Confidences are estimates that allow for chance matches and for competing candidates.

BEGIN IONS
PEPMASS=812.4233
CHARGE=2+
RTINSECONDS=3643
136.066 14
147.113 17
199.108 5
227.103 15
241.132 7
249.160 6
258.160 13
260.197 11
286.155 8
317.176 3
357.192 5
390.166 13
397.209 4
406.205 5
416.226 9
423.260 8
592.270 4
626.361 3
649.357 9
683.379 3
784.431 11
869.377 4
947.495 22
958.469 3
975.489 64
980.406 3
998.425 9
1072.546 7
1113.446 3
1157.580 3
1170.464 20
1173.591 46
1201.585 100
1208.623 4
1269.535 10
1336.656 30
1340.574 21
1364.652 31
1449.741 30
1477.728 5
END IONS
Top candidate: SATRPLGEYPEYIK - firm, 99%
Modified residues: none
Elemental formula: C74H114N18O23
Bond coverage: 8 of 13
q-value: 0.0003
Precursor neutral mass: 1622.832 Da
Residues the ladder does not order: S1-R4, P5-L6, E8-Y9
Fragment ions:
147.113 y1
199.108 PE-CO internal
227.103 PE internal
260.197 y2
390.166 EYP internal
397.209 PLGE internal
416.226 b4
423.260 y3
626.361 b6
649.357 y5
683.379 b7
947.495 a9
958.469 b9-NH3
975.489 b9
1072.546 b10
1173.591 a11
1201.585 b11
1208.623 y10
1336.656 a12
1364.652 b12
1449.741 a13
1477.728 b13

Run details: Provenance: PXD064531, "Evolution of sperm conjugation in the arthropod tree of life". Sample details: organism: Cuerna striata; material: spermatostyles (pooled from several males); extract: SDS-PAGE gel slice, in-gel tryptic digest; fraction: gel slice 4. The digestion used trypsin. The spectra were recorded on Orbitrap Fusion Lumos.